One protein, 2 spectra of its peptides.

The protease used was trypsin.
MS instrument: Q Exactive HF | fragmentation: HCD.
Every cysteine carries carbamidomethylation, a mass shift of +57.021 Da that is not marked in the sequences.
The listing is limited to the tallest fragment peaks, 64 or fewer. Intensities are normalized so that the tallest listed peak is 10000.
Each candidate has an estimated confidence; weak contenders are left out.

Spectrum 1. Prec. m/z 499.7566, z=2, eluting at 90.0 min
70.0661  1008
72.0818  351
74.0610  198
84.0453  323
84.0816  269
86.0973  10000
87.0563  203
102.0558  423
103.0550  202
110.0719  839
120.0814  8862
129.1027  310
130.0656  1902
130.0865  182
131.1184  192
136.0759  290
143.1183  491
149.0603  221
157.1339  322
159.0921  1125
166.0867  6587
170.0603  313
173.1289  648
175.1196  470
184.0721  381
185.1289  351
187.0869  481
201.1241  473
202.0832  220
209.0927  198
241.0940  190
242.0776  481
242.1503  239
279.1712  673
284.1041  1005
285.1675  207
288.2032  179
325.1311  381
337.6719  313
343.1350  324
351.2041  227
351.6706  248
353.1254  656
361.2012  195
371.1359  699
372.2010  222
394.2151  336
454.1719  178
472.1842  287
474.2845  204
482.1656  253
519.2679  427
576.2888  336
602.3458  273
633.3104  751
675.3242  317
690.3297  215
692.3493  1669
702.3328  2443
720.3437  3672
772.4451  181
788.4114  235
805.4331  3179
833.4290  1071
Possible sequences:
#1 RQSFGGSLF - 99%
Assigned peaks: 86.0973: Imm-L/I, 120.0814: Imm-F, 166.0867: y1, 720.3437: b7, 805.4331: a8, 702.3328: b7-H2O, 692.3493: a7, 833.4290: b8, 633.3104: b6, 279.1712: y2, 173.1289: SL-CO internal, 201.1241: SL internal, 519.2679: b4, 184.0721: GGS-H2O internal, 576.2888: b5, 84.0453: Imm-Q-NH3, 351.6706: b7-H2O++, 372.2010: b3, 202.0832: GGS internal, 285.1675: b2

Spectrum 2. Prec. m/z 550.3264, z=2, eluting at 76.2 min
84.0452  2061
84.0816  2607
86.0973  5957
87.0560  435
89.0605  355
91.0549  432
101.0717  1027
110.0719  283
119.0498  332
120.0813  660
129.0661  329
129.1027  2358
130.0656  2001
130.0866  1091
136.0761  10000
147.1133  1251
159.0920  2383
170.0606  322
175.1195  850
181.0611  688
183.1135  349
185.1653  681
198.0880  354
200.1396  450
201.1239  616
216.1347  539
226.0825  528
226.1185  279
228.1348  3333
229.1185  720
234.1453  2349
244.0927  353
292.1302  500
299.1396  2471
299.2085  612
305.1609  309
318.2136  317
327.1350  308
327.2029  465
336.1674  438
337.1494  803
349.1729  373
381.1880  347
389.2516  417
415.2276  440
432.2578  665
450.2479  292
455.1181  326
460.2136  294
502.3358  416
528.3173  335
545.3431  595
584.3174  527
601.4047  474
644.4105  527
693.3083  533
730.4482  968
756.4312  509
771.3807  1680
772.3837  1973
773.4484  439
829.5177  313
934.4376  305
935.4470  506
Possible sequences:
#1 GGLVEVINK(+43.01)K - 90%
Assigned peaks: 86.0973: Imm-L/I, 228.1348: b3, 84.0816: Imm-K-NH3, 129.1027: y1-H2O, 84.0452: Imm-E-H2O, 147.1133: y1, 130.0866: y1-NH3, 432.2578: y3, 299.2085: a4, 545.3431: y4, 644.4105: y5, 756.4312: y6-NH3, 327.2029: b4, 200.1396: a3, 415.2276: y3-NH3, 773.4484: y6, 87.0560: a2, 528.3173: y4-NH3, 318.2136: y2

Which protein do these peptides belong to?
AT-rich interactive domain-containing protein 3A (ARID3A, Q99856).

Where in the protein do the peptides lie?
GGLVEVINKK (283-292), RQSFGGSLF (351-359).

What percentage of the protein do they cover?
3% of the protein: 19 of 593 residues.